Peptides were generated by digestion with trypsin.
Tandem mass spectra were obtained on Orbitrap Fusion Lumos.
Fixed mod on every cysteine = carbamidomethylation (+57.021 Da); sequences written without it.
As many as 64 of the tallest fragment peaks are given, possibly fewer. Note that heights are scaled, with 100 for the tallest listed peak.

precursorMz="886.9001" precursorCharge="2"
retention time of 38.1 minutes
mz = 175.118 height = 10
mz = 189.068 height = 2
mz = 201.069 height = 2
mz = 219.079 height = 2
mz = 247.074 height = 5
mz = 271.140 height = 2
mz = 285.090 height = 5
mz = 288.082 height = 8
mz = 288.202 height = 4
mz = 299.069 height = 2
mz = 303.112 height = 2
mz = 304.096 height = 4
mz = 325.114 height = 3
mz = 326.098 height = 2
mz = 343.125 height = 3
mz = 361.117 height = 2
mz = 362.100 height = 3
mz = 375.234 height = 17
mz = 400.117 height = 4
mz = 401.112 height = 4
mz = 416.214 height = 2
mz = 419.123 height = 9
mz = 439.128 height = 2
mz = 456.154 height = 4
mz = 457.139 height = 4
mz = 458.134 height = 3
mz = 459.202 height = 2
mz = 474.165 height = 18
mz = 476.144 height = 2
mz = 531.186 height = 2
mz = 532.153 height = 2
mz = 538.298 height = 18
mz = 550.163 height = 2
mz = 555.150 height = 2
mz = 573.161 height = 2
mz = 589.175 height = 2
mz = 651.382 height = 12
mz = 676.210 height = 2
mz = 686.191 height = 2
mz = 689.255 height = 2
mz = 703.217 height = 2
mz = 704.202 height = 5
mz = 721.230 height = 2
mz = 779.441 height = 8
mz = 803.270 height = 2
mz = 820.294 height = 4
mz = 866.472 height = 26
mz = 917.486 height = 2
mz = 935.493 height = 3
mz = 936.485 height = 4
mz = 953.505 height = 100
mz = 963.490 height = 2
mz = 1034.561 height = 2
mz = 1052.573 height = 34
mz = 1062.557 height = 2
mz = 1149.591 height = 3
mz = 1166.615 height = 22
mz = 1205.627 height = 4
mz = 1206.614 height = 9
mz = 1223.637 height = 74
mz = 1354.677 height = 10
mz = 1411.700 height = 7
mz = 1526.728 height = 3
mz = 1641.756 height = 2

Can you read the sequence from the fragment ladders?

Charge 2+ and m/z 886.9001 put the neutral mass of the precursor at 1771.786 Da.

The y-ion series, read from the C-terminus, with a start of 19.018 (water plus a proton):
y1 175.118: +156.100 = R
y2 288.202: +113.084 = L/I
y3 375.234: +87.032 = S
y4 538.298: +163.064 = Y
y5 651.382: +113.084 = L/I
y6 779.441: +128.059 = Q
y7 866.472: +87.031 = S
y8 953.505: +87.033 = S
y9 1052.573: +99.068 = V
y10 1166.615: +114.042 = N
y11 1223.637: +57.022 = G
y12 1354.677: +131.040 = M
y13 1411.700: +57.023 = G
y14 1526.728: +115.028 = D
y15 1641.756: +115.028 = D
The whole peptide (MH+) lies 131.04 above the last y ion, matching M

b ions read from the N-terminal end; the starting point is a proton (1.007):
b2 247.074: +246.067 = a gap consistent with D + M
b3 362.100: +115.026 = D
b4 419.123: +57.023 = G
b5 550.163: +131.040 = M
b7 721.230: +171.067 = a gap consistent with G + N
b8 820.294: +99.064 = V

Match: MDDGMGNVSSQLYSLR, calculated mass 1771.787 Da. Telling L from I takes more than these masses.

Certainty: 99%
Marked peaks: 175.118 y_1 +R, 288.202 y_2 +L, 375.234 y_3 +S, 538.298 y_4 +Y, 651.382 y_5 +L, 779.441 y_6 +Q, 866.472 y_7 +S, 953.505 y_8 +S, 1052.573 y_9 +V, 1166.615 y_10 +N, 1223.637 y_11 +G, 1354.677 y_12 +M, 1411.700 y_13 +G, 1526.728 y_14 +D, 1641.756 y_15 +D, 247.074 b_2 +MD, 362.100 b_3 +D, 419.123 b_4 +G, 550.163 b_5 +M, 721.230 b_7 +GN, 820.294 b_8 +V, 935.493 y_8-18, 936.485 y_8-17, 1034.561 y_9-18, 1149.591 y_10-17, 1205.627 y_11-18, 1206.614 y_11-17, 401.112 b_4-18, 532.153 b_5-18, 589.175 b_6-18, 703.217 b_7-18, 704.202 b_7-17, 803.270 b_8-17, 219.079 a_2, 189.068 int(GM), 271.140 int(GNV), 288.082 int(DDG), 303.112 int(MGN), 304.096 int(DGM), 361.117 int(DGMG), 416.214 int(SSQL)